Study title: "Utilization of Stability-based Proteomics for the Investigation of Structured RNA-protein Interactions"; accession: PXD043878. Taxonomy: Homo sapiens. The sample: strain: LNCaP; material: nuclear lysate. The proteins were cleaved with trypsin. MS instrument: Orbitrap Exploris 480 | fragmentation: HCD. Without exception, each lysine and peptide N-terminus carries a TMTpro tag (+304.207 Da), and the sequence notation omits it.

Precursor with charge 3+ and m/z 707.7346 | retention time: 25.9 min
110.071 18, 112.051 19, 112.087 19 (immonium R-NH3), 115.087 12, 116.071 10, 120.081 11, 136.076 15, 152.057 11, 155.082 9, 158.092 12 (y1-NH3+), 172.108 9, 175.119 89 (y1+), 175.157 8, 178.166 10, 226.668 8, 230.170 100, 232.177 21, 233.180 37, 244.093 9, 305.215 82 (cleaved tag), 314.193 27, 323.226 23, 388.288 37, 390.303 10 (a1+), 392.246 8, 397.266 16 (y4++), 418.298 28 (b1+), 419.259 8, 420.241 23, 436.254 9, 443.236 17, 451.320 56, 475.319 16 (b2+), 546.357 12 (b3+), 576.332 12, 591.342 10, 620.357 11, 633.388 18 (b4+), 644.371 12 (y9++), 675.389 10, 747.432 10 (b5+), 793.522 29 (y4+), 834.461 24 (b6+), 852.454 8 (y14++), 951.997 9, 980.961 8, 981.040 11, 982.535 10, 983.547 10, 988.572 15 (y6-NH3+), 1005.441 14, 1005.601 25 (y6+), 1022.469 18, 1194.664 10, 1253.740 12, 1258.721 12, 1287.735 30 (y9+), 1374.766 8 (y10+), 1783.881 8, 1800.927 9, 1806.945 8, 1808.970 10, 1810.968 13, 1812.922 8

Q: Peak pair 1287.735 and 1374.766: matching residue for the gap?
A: The spacing of 87.031 matches serine (S), whose residue mass is 87.032.

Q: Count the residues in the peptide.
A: 15 residues in total.

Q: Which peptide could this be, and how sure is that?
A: {"LGASNSPGQPN(deam)SVKR": "98%"}

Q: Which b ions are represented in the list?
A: b1, b2, b3, b4, b5 and b6.

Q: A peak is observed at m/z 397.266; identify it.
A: For m/z 397.266, the assignment is y4++: the last 4 residues (SVKR), charge 2+.

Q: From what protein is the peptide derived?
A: RNA-binding protein 25 (RBM25, P49756), residues 672 to 686.